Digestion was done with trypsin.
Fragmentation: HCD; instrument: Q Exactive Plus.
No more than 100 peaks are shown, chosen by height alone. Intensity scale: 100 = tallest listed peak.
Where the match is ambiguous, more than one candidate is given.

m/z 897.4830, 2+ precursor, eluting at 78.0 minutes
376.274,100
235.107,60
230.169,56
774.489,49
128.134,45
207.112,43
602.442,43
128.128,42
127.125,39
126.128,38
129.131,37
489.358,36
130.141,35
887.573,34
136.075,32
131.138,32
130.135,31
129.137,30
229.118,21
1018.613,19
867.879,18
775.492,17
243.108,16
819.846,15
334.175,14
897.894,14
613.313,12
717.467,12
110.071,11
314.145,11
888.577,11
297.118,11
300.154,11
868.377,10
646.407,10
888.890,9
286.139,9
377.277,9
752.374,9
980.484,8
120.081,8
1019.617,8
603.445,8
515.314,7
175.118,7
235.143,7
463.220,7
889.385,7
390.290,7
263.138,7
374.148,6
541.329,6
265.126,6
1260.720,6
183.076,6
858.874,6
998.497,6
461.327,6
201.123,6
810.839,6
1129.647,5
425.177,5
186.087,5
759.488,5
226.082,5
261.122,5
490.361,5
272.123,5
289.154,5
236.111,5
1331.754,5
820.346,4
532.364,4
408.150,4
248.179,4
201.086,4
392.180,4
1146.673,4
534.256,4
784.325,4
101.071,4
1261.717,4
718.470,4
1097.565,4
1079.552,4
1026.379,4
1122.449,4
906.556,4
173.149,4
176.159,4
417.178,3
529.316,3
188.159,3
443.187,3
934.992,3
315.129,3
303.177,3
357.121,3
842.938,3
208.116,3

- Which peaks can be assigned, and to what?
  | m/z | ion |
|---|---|
| 376.274 | y1 +K[+229.1629] |
| 489.358 | y2 +I |
| 602.442 | y3 +L |
| 717.467 | y4 +D |
| 774.489 | y5 +G |
| 887.573 | y6 +L |
| 1018.613 | y7 +M |
| 1146.673 | y8 +Q |
| 1260.720 | y9 +N |
| 1331.754 | y10 +A |
| 235.107 | b2 +AY |
| 334.175 | b3 +V |
| 463.220 | b4 +E |
| 534.256 | b5 +A |
| 1129.647 | y8-17 |
| 207.112 | a2 |
| 183.076 | internal-EA-18 |
| 186.087 | internal-AN |
| 201.086 | internal-EA |
| 201.123 | internal-VE-28 |
| 229.118 | internal-VE |
| 235.143 | internal-YV-28 |
| 243.108 | internal-NQ |
| 263.138 | internal-YV |
| 286.139 | internal-LGD |
| 297.118 | internal-EAN-18 |
| 300.154 | internal-VEA |
| 314.145 | internal-ANQ |
| 315.129 | internal-EAN |
| 374.148 | internal-NQM |
| 392.180 | internal-YVE |
| 417.178 | internal-MLGD |
| 443.187 | internal-EANQ |
| 101.071 | immonium Q |
| 136.075 | immonium Y |
| 230.169 | whole tag |
| 126.128 | reporter |
| 127.125 | reporter |
| 128.128 | reporter |
| 128.134 | reporter |
| 129.131 | reporter |
| 129.137 | reporter |
| 130.135 | reporter |
| 130.141 | reporter |
| 131.138 | reporter |
| 208.116 | a2+i |
| 236.111 | b2+i |
| 377.277 | y1+i |
| 490.361 | y2+i |
| 603.445 | y3+i |
| 718.470 | y4+i |
| 775.492 | y5+i |
| 888.577 | y6+i |
| 1019.617 | y7+i |
| 1261.717 | y9+i |

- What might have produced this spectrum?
  AYVEANQMLGDLIK[+229.1629]
ID confidence: 0.99

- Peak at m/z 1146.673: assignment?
  The peak at m/z 1146.673 belongs to y8, i.e. the last 8 residues (QMLGDLIK), charge 1+.

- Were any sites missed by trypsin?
  None.

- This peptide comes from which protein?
  Pyruvate carboxylase, mitochondrial (Pc, Q05920), residues 893 to 906; the same sequence is also encoded elsewhere (other genes: 1).